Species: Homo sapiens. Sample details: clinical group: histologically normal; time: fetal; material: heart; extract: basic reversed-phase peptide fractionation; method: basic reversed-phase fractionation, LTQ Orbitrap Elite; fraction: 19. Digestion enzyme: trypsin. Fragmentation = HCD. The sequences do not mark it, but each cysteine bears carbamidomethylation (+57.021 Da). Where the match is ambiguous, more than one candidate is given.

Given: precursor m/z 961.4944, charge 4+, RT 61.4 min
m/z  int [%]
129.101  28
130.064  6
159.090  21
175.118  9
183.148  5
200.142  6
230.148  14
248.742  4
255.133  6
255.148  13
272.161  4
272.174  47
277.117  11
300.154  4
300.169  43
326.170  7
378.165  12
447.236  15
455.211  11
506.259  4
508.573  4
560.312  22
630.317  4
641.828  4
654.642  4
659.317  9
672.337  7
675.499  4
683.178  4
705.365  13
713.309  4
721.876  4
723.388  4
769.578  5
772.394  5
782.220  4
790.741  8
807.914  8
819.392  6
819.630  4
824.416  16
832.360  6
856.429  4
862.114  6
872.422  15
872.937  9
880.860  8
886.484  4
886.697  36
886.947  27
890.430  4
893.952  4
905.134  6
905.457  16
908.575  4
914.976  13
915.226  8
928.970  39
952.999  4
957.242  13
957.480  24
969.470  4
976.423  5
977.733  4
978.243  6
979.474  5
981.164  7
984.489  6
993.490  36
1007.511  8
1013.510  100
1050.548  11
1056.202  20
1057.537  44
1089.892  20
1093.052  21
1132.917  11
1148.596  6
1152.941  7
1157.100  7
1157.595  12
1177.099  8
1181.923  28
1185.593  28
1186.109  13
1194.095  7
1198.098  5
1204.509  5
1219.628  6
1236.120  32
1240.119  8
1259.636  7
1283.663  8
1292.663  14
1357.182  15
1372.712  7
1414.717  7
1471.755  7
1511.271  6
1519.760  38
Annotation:
  175.118 y1 +R
  560.312 y5
  819.392 y8 +SGD
  890.430 y9 +A
  672.337 y13(2+)
  721.876 y14(2+) +V
  772.394 y15(2+) +T
  807.914 y16(2+) +A
  872.422 y17(2+) +E
  928.970 y18(2+) +L
  993.490 y19(2+) +E
  1057.537 y20(2+) +K
  705.365 y20(3+)
  1093.052 y21(2+) +A
  1157.100 y22(2+) +Q
  1185.593 y23(2+) +G
  790.741 y23(3+)
  1236.120 y24(2+) +T
  824.416 y24(3+)
  1292.663 y25(2+) +L
  862.114 y25(3+)
  1357.182 y26(2+) +E
  905.134 y26(3+)
  1414.717 y27(2+) +D
  981.164 y28(3+) +L
  1519.760 y29(2+) +P
  1013.510 y29(3+)
  1056.202 y30(3+) +K
  1089.892 y31(3+) +T
  1132.917 y32(3+) +E
  1181.923 y33(3+) +F
  886.697 y33(4+)
  1219.628 y34(3+) +L
  914.976 y34(4+)
  300.169 b2 +WL
  447.236 b3 +F
  1259.636 b10
  630.317 b10(2+)
  1372.712 b11 +L
  1050.548 b18(2+)
  984.489 y19-18(2+)
  1177.099 y23-17(2+)
  1283.663 y25-18(2+)
  1511.271 y29-17(2+)
  659.317 b5-18
  856.429 b15-18(2+)
  272.174 a2
  957.242 precursor-17(4+)
  230.148 int TK
  272.161 int LTG
  277.117 int FE
  326.170 int PLD
  378.165 int FET
  455.211 int PLDE
  506.259 int FETK
  159.090 W immonium
  886.947 y33(4+) M+1
  915.226 y34(4+) M+1
  1157.595 y22(2+) M+1
Assignment: WLFETKPLDELTGQAKELEATVREPAASGDVQGTR [near certain]
PTMs: none
Share of listed intensity explained: 77%
Bond coverage: 26 of 34
Protein match: Xin actin-binding repeat-containing protein 1 (XIRP1, Q702N8)
Organism: Homo sapiens
Observed mass: 3841.948 Da